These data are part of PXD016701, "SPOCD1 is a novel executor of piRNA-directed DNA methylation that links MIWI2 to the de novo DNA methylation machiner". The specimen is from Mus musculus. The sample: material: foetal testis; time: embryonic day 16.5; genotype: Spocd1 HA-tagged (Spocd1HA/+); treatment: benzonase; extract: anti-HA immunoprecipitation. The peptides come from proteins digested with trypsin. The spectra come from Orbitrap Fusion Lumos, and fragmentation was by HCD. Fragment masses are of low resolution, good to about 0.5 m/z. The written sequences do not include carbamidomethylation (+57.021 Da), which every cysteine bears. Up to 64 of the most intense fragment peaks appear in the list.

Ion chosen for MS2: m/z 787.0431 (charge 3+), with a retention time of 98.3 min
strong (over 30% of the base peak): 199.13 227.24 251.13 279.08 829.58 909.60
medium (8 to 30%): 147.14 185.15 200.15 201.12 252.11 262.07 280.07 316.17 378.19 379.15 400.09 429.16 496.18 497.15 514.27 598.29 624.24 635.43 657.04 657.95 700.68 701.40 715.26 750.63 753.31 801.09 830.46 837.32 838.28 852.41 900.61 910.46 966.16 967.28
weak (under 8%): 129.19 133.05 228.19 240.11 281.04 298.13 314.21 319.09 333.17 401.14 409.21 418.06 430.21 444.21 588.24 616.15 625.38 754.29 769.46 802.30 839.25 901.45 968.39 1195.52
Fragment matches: y1 +K 147.14 | y2 +D 262.07 | y3 +F 409.21 | y4 +S 496.18 | y5 +K 624.24 | y6 +E 753.31 | y7 +V 852.41 | y11²⁺ 635.43 | y12²⁺ +M 700.68 | y13²⁺ +V 750.63 | y14²⁺ +T 801.09 | y15²⁺ +G 829.58 | y16²⁺ +C 909.60 | y17²⁺ +L 966.16 | b2 +LL 227.24 | b3 +S 314.21 | b4 +D 429.16 | a2 199.13 | a5 514.27 | y4 iso1 497.15 | y5 iso1 625.38
Suggested sequence: LLSDLCGTVMSTNDVEKSFDK (prob. 0.99)
Modifications: only the fixed ones
Calculated mass: 2358.1083 Da
Precursor error: -0.4 ppm
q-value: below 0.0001
Source protein: Programmed cell death protein 4 (Pdcd4, Q61823)
Measured neutral mass: 2358.107 Da
Order not shown by the fragments: S11-D14